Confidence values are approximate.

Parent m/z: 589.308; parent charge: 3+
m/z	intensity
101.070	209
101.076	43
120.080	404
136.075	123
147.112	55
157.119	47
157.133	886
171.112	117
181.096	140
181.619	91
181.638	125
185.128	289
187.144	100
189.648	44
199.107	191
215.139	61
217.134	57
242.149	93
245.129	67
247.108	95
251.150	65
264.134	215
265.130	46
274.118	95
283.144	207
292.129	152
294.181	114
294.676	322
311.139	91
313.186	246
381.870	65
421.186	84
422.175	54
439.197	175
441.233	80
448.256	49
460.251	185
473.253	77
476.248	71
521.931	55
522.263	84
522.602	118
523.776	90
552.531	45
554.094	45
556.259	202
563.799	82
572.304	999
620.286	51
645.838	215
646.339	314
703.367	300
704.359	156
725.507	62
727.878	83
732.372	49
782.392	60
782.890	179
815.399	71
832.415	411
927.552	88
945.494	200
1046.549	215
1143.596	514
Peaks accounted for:
101.07 → imm(Q)
120.08 → imm(F)
136.08 → imm(Y)
147.11 → y1
157.13 → a2
171.11 → int(PT-CO)
181.10 → int(PT-H2O)
185.13 → b2
187.14 → int(TI-CO)
199.11 → int(PT)
215.14 → int(TI)
217.13 → int(FP-CO)
242.15 → int(LQ)
245.13 → int(FP)
264.13 → int(QY-CO)
283.14 → int(YF-CO)
292.13 → int(QY)
294.68 → y5 2+
311.14 → int(YF)
313.19 → b3
439.20 → int(QYF)
441.23 → int(PTIE)
448.26 → a4
473.25 → y8 2+
476.25 → b4
523.78 → y9 2+
556.26 → int(PTIED)
572.30 → y10 2+
645.84 → y11 2+
646.34 → y11 2+ iso1
703.37 → y6
782.39 → y13-H2O 2+
782.89 → y13-NH3 2+
832.42 → y7
945.49 → y8
1046.55 → y9
1143.60 → y10
Assignment: ALQYFPTIEDPSTRK [secure, 99%]
Elemental formula: C80H124N20O25
Monoisotopic mass: 1764.9046 Da
Explained intensity: 79%
Cleavages seen: 10 of 14
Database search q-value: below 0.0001
Measured neutral mass: 1764.902 Da
Order not fixed by the main ion series: A1-L2, P11-R14

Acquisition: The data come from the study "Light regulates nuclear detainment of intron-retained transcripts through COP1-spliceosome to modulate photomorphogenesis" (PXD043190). The sample analysed here came from Arabidopsis thaliana. Conditions of this sample: genotype: DCS1 overexpression (YFP tag); treatment: immunoprecipitation bait DCS1 (YFP tag). enzyme=trypsin. For these measurements the instrument was Orbitrap Fusion and fragmentation was done by HCD.